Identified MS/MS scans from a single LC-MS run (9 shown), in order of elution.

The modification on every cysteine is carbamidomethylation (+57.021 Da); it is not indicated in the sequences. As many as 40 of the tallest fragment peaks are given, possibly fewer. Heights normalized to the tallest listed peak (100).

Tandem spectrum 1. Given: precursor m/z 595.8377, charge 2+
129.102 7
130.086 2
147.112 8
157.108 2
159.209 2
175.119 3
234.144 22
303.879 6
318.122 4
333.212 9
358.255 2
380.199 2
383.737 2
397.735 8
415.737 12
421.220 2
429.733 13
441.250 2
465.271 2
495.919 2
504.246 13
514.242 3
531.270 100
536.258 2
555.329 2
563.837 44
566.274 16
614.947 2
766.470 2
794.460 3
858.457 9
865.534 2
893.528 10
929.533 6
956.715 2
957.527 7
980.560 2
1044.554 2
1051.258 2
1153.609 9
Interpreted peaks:
- y1-H2O, 129.10
- y1-NH3, 130.09
- y1, 147.11
- y2, 234.14
- y3, 333.21
- b6++, 380.20
- b7-NH3++, 421.22
- b7++, 429.73
- precursor-CH4SO++, 563.84
- b7-CH4SO, 794.46
- b7, 858.46
- b8-CH4SO, 893.53
- a8, 929.53
- b8, 957.53
- b9-CH4SO, 980.56
- b9, 1044.55
Candidates, best first:
* RKQQM[Oxidation]AVVSK, 90%
Monoisotopic mass: 1189.6601 Da
Residues whose order the peaks leave open: R1-A6

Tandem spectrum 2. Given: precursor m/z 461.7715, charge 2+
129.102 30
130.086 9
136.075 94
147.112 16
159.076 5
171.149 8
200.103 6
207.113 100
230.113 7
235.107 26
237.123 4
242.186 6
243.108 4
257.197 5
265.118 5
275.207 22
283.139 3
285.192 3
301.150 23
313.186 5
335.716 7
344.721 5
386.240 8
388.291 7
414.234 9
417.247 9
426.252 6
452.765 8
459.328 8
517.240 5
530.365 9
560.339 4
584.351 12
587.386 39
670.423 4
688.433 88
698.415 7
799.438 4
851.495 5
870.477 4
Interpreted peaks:
- y1-H2O, 129.10
- y1-NH3, 130.09
- imm(Y), 136.08
- y1, 147.11
- TG internal, 159.08
- GAA internal, 200.10
- a2, 207.11
- TGA internal, 230.11
- b2, 235.11
- YT-CO internal, 237.12
- IK internal, 242.19
- y2-H2O, 257.20
- YT internal, 265.12
- y2, 275.21
- TGAA internal, 301.15
- GAAI internal, 313.19
- y7-H2O++, 335.72
- y7++, 344.72
- y3, 388.29
- y8-H2O++, 417.25
- y8++, 426.25
- precursor-H2O++, 452.77
- y4, 459.33
- b6-H2O, 517.24
- y5, 530.37
- y6, 587.39
- y7-H2O, 670.42
- y7, 688.43
- y8, 851.50
Candidates, best first:
* AYTGAAIKK, 99%
Monoisotopic mass: 921.5284 Da
Residues whose order the peaks leave open: none

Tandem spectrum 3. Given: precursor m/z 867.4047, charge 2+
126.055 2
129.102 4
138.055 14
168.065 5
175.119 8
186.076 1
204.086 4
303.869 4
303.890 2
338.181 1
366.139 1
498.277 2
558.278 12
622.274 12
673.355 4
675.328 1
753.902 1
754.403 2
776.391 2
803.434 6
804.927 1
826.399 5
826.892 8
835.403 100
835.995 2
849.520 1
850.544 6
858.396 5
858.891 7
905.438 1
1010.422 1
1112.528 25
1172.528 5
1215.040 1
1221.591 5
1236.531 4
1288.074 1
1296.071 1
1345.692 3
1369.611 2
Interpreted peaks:
- y1, 175.12
- y2, 338.18
- b4, 498.28
- y4-CH4SO, 558.28
- y4, 622.27
- precursor-CH4SO++, 835.40
- precursor-H2O++, 858.40
- precursor-NH3++, 858.89
- y8, 1010.42
- b10, 1112.53
- y10-CH4SO, 1172.53
- y10, 1236.53
Candidates, best first:
* NVQRPESVSDHM[Oxidation]YR, 90%
Monoisotopic mass: 1732.7951 Da
Residues whose order the peaks leave open: N1-R4, P5-E6, S7-D10, H11-M12

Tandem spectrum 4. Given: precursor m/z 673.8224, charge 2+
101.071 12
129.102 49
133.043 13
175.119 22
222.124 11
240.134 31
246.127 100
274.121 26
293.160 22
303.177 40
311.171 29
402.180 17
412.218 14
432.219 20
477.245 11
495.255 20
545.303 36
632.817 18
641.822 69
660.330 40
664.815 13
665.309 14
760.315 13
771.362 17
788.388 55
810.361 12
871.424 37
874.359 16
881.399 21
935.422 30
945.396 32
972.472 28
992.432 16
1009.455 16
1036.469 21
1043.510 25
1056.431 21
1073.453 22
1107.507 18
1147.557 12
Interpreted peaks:
- imm(Q), 101.07
- y1, 175.12
- b2-H2O, 222.12
- b2, 240.13
- b3-H2O, 293.16
- y2, 303.18
- b3, 311.17
- b4, 412.22
- y3, 432.22
- b5-CH4SO, 495.26
- y4, 545.30
- precursor-CH4SO++, 641.82
- y5, 660.33
- precursor-H2O++, 664.82
- precursor-NH3++, 665.31
- y6-NH3, 771.36
- y6, 788.39
- y7-CH4SO, 871.42
- y7, 935.42
- y8-CH4SO, 972.47
- y8, 1036.47
- y9-CH4SO, 1043.51
- y9, 1107.51
Candidates, best first:
* [Gln->pyro-Glu]-QKATM[Oxidation]QDLEQR, 99%
Monoisotopic mass: 1345.6296 Da
Residues whose order the peaks leave open: Q1-K2
Probably mixed in: CLQANSYM[Oxidation]ESK (2+, m/z 673.79): b2 274.12, b3 402.18, y6 760.32, y7 874.36, y8 945.40, y9 1073.45

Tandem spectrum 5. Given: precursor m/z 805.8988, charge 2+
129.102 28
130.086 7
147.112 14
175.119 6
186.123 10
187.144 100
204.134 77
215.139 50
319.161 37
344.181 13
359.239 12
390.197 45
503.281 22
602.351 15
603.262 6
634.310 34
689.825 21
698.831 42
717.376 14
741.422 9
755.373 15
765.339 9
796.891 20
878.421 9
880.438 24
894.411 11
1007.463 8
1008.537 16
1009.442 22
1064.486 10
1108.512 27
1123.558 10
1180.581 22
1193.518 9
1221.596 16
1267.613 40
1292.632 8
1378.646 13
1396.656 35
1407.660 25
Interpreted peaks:
- y1-H2O, 129.10
- y1-NH3, 130.09
- y1, 147.11
- y2-H2O, 186.12
- a2, 187.14
- y2, 204.13
- b2, 215.14
- y3, 319.16
- b3, 344.18
- y4, 390.20
- y5, 503.28
- y6, 602.35
- b6, 603.26
- y12++, 634.31
- y13-H2O++, 689.83
- y13++, 698.83
- y7, 717.38
- y14++, 755.37
- precursor-H2O++, 796.89
- y8, 880.44
- b8, 894.41
- y9, 1008.54
- b9, 1009.44
- b10, 1108.51
- y10, 1123.56
- y11, 1180.58
- b11, 1221.60
- y12, 1267.61
- b12, 1292.63
- y13-H2O, 1378.65
- y13, 1396.66
- b13, 1407.66
Candidates, best first:
* TLESGDKYDVIADGK, 99%
Monoisotopic mass: 1609.7835 Da
Residues whose order the peaks leave open: none

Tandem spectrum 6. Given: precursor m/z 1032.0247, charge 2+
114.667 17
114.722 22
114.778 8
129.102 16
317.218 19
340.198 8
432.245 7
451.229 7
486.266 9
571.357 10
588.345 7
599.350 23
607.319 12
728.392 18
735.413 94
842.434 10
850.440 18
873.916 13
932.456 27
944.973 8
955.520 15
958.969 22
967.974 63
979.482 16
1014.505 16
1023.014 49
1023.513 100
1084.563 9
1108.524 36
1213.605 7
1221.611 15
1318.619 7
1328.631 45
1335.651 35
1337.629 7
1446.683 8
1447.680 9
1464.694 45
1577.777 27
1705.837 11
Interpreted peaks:
- y1-H2O, 129.10
- y3, 317.22
- b4-H2O, 340.20
- y4, 432.25
- b5, 486.27
- a6, 571.36
- y5, 588.35
- b6, 599.35
- b7, 728.39
- y6, 735.41
- b8, 842.43
- y7, 850.44
- b15++, 873.92
- y16++, 932.46
- b9, 955.52
- b17++, 958.97
- y17++, 967.97
- y8, 979.48
- precursor-H2O++, 1023.01
- precursor-NH3++, 1023.51
- b10, 1084.56
- y9, 1108.52
- b11, 1213.61
- y10, 1221.61
- y11-NH3, 1318.62
- b12, 1328.63
- y11, 1335.65
- y12-H2O, 1446.68
- y12-H2O M+1, 1447.68
- y12, 1464.69
- y13, 1577.78
- y14, 1705.84
Candidates, best first:
* KAGTQIENIEEDFRDGLK, 99%
Monoisotopic mass: 2062.0331 Da
Residues whose order the peaks leave open: G3-T4, G16-L17

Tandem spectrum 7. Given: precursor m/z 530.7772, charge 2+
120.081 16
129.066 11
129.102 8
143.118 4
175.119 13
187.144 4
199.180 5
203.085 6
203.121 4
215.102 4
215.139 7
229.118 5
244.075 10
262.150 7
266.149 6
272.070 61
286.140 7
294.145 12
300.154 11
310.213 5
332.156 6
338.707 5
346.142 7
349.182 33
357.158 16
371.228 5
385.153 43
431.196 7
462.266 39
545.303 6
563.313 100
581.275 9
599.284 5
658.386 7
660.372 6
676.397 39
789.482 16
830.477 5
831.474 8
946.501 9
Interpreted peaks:
- y1, 175.12
- LT-CO internal, 187.14
- LT internal, 215.14
- a2, 244.08
- y2, 262.15
- b2, 272.07
- y3-NH3, 332.16
- y3, 349.18
- a3, 357.16
- b3, 385.15
- y4, 462.27
- y5-H2O, 545.30
- y5, 563.31
- b5-H2O, 581.28
- b5, 599.28
- y6-H2O, 658.39
- y6, 676.40
- y7, 789.48
Candidates, best first:
* [Gln->pyro-Glu]-QCLLTLSSR, 99%
Monoisotopic mass: 1059.5383 Da
Residues whose order the peaks leave open: Q1-C2

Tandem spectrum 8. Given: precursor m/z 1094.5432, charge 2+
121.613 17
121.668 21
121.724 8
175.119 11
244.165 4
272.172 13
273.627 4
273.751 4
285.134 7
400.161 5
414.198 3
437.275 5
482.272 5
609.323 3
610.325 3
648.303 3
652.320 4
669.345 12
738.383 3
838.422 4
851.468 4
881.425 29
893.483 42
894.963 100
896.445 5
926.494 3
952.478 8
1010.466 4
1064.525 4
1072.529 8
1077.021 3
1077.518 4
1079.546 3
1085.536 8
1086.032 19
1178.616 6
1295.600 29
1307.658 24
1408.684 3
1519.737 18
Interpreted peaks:
- y1, 175.12
- b2, 285.13
- b3, 400.16
- DLRP internal, 482.27
- b11++, 648.30
- b5-NH3, 652.32
- b5, 669.35
- y14++, 838.42
- b7, 881.43
- y7, 893.48
- y15++, 894.96
- y16++, 952.48
- b8, 1010.47
- y9, 1079.55
- precursor-H2O++, 1085.54
- precursor-NH3++, 1086.03
- y10, 1178.62
- b11, 1295.60
- y11, 1307.66
- b12, 1408.68
- y13, 1519.74
Candidates, best first:
* FHDLRPDEVADLFQTTQR, 99%
Monoisotopic mass: 2187.0709 Da
Residues whose order the peaks leave open: F1-H2, P6-D7, A10-D11, F13-Q17

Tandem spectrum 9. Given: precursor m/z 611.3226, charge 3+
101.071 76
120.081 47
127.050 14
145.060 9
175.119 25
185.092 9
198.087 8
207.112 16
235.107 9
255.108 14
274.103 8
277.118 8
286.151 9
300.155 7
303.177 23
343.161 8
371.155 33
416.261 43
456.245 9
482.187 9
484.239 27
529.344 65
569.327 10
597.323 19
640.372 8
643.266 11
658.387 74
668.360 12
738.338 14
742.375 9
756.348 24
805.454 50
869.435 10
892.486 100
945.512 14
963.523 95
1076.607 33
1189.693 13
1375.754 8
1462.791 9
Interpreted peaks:
- imm(Q), 101.07
- imm(F), 120.08
- b2-H2O, 127.05
- b2, 145.06
- y1, 175.12
- PS internal, 185.09
- SF-CO internal, 207.11
- SF internal, 235.11
- b3-H2O, 255.11
- SGE internal, 274.10
- FE internal, 277.12
- y2-NH3, 286.15
- GEL internal, 300.16
- y2, 303.18
- PSGE internal, 371.16
- y3, 416.26
- PSGEL internal, 484.24
- y4, 529.34
- PSGELL internal, 597.32
- y5-H2O, 640.37
- b7, 643.27
- y5, 658.39
- b8-H2O, 738.34
- b8, 756.35
- y6, 805.45
- b9, 869.44
- y7, 892.49
- y8-H2O, 945.51
- y8, 963.52
- y9, 1076.61
- y10, 1189.69
- y12, 1375.75
- y13, 1462.79
Candidates, best first:
* GSQPSGELLASFELIQR, 99%
Monoisotopic mass: 1830.9476 Da
Residues whose order the peaks leave open: G1-S2, Q3-P4, G6-E7

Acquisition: The origin of the sample is Homo sapiens. Proteins were digested with trypsin. Tandem mass spectra were obtained on Q Exactive by means of HCD fragmentation.